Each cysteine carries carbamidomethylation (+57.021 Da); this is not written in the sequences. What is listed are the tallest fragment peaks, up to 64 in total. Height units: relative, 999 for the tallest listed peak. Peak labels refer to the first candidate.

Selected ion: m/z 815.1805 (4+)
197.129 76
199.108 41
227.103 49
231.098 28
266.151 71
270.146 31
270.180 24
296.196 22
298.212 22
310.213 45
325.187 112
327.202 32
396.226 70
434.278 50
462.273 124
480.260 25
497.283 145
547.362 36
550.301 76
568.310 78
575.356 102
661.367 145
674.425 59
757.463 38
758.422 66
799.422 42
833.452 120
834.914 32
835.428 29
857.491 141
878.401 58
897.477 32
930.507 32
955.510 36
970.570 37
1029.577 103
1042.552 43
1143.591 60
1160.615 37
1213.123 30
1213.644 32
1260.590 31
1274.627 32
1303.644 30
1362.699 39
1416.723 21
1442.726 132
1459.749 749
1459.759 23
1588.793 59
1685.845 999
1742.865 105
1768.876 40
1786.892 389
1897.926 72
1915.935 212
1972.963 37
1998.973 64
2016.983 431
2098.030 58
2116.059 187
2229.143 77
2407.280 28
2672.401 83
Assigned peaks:
y16	1685.845
y14	1459.749
y19	2016.983
y17	1786.892
y18	1915.935
y20	2116.059
y5	497.283
y14-17	1442.726
int(PPAPV)	462.273
b9	833.452
int(PVQ)	325.187
b11	1029.577
int(PPAPVI)	575.356
y26-18	2672.401
b6	568.310
y21	2229.143
b6-18	550.301
int(PV)	197.129
y18-18	1897.926
int(APP)	266.151
int(APVQ)	396.226
y19-18	1998.973
y11-17	1143.591
y15	1588.793
y20-18	2098.030
int(PE)	227.103
int(PVI)	310.213
y10-17	1042.552
y7-17	799.422
int(TP)	199.108
y17-18	1768.876
y13	1362.699
y11	1160.615
y9-17	955.510
y26(3+)	897.477
b10	930.507
y12-17	1274.627
y16-17(2+)	834.914
b3	270.146
y23(2+)	1213.123
int(TE)	231.098
y5-17	480.260
Ranking:
#1 TAPVQAPPAPVIVTETPEPAMTSGVYRPPGAR (prob. 90%)
PTMs: none
Monoisotopic mass: 3256.6914 Da
Precursor mass error: +0.4 ppm
Cleavages seen: 15 of 31
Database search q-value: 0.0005

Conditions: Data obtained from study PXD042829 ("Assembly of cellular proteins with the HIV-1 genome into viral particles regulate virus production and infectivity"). Organism(s): Homo sapiens. Sample details: strain: SupT1; material: whole-cell lysate; dataset: whole-cell proteome. Protein digestion was performed with trypsin. What were the spectra measured on? Q Exactive. Fragments with a clear isotope pattern were recalculated as singly charged ions.